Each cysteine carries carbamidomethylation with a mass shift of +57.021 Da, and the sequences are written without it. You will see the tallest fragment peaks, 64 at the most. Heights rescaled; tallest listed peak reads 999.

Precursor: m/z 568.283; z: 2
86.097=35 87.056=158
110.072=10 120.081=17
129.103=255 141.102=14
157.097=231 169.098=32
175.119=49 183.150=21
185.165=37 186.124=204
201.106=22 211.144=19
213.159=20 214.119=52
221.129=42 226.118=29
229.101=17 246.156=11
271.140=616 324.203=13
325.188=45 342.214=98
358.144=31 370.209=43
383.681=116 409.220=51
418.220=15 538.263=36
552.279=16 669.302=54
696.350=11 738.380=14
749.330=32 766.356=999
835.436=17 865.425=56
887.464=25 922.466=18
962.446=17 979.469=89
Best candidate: GVNVPMEYAR (confidence 99%)
Mods: none | Chemical formula: C49H78N14O15S | Calculated monoisotopic mass: 1134.5492 Da | Matched intensity: 88% | Backbone bonds with an ion: 8 of 9 | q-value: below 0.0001 | From protein: Stringent starvation protein B (sspB, A0A6L9JLH4) | Taxon: Photorhabdus laumondii | Neutral mass: 1134.551 Da
Matched peaks: 87.056: Imm-N, 129.103: a2, 157.097: b2, 175.119: y1, 186.124: int VN-28, 201.106: int PM-28, 214.119: int VN, 229.101: int PM, 246.156: y2, 271.140: b3, 342.214: a4, 358.144: int PME, 370.209: b4, 383.681: y6^2, 409.220: y3, 538.263: y4, 669.302: y5, 749.330: y6-17, 766.356: y6, 865.425: y7, 962.446: y8-17, 979.469: y8

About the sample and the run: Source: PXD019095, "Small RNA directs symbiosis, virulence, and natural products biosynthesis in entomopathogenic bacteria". Sample origin: Photorhabdus laumondii. Peptides were generated by digestion with trypsin. Tandem mass spectra were obtained on Q Exactive.